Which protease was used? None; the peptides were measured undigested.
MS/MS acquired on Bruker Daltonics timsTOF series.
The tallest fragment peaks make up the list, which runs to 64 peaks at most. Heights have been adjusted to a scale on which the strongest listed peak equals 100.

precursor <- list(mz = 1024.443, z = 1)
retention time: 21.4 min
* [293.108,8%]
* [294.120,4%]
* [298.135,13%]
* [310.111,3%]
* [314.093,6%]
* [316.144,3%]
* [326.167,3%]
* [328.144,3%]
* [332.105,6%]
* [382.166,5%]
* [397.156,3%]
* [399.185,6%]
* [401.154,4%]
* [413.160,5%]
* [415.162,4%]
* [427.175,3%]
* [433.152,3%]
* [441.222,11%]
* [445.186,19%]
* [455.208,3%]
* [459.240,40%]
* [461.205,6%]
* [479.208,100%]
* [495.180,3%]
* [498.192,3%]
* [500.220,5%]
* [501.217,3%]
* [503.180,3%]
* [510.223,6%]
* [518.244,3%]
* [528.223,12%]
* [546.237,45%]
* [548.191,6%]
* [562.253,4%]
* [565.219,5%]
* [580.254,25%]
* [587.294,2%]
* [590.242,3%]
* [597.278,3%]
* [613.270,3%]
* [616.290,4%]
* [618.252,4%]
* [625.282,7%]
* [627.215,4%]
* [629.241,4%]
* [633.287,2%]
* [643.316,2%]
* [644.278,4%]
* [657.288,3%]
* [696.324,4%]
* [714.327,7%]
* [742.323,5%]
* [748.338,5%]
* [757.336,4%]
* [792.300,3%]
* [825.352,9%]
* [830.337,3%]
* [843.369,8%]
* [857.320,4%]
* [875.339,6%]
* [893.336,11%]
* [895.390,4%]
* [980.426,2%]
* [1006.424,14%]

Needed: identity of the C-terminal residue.
Tyrosine, i.e. Y.

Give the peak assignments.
[(382.17, "y3+"), (479.21, "y4+"), (580.25, "y5+"), (332.11, "b3+"), (445.19, "b4+"), (546.24, "b5+"), (714.33, "b7+"), (843.37, "b8+"), (293.11, "y2-H2O+"), (461.21, "y4-H2O+"), (562.25, "y5-H2O+"), (427.18, "b4-H2O+"), (528.22, "b5-H2O+"), (625.28, "b6-H2O+"), (696.32, "b7-H2O+"), (825.35, "b8-H2O+"), (518.24, "a5+"), (1006.42, "parent-H2O+"), (298.14, "internal PAE"), (399.19, "internal TPAE")]

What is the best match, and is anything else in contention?
DSELTPAEY, probability 99%